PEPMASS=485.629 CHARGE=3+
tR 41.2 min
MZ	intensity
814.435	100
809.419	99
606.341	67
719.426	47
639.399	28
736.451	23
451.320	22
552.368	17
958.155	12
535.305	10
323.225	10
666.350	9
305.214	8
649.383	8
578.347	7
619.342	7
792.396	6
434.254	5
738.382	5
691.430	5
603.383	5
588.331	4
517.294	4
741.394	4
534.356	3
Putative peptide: [+304.2071]-ETALPSTK[+304.2071]
Reliability: very strong, 99%
Explained intensity: 49%
Protein: Pre-mRNA 3'-end-processing factor FIP1 (FIP1L1, Q6UN15)
Neutral mass: 1453.865 Da
Order not fixed by the main ion series: none
Interpreted peaks: whole tag = 305.214 | b1 = 434.254 | y1 = 451.320 | b2-H2O = 517.294 | y2-H2O = 534.356 | b2 = 535.305 | y2 = 552.368 | a3 = 578.347 | b3-H2O = 588.331 | b3 = 606.341 | y3 = 639.399 | a4 = 691.430 | b4 = 719.426 | y4 = 736.451

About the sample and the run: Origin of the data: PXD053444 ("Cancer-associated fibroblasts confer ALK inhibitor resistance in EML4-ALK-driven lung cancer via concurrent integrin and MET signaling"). Sample from Homo sapiens. Sample details: run type: fraction series; extract: whole proteome (no phospho-enrichment); tmt channels: vehicle (DMSO) or ALK inhibitor (AL1), monoculture or coculture with fibroblasts, 4 replicates each; fraction: 14. The digestion used trypsin. Run on Q Exactive.